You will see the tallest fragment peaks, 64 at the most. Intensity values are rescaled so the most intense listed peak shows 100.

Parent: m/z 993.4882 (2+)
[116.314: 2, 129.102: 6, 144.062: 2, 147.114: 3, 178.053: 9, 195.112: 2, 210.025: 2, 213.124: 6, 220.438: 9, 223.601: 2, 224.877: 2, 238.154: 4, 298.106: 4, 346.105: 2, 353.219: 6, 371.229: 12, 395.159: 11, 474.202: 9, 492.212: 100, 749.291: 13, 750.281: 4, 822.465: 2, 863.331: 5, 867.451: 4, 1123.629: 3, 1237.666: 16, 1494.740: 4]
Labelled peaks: y1 +K = 147.114, y2 +C[+47.9847] = 298.106, y3 +P = 395.159, y4 +P = 492.212, y6 +PC[+57.0215] = 749.291, y7 +N = 863.331, b3 +KLE = 371.229, b8 = 822.465, b11 +STI = 1123.629, b12 +N = 1237.666, b14 +PC[+57.0215] = 1494.740, y1-H2O = 129.102, y4-H2O = 474.202, b3-H2O = 353.219, int. PP = 195.112, int. PPC[+47.9847] = 346.105
Candidate sequences: {"KLEPSGPISTINPC[+57.0215]PPC[+47.9847]K": "toss-up"}
Observed mass: 1984.962 Da

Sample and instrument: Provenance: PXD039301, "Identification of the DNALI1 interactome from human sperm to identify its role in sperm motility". The sample comes from Homo sapiens. The study asks which proteins interact with the inner dynein arm light intermediate chain DNALI1 in human sperm, to explain its role in sperm motility and asthenospermia. DNALI1 was immunoprecipitated from sperm of fertile men and compared with IgG control pull-downs, in triplicate. Digestion enzyme: trypsin. MS instrument: Orbitrap Fusion. Fragments with a clear isotope pattern were recalculated as singly charged ions.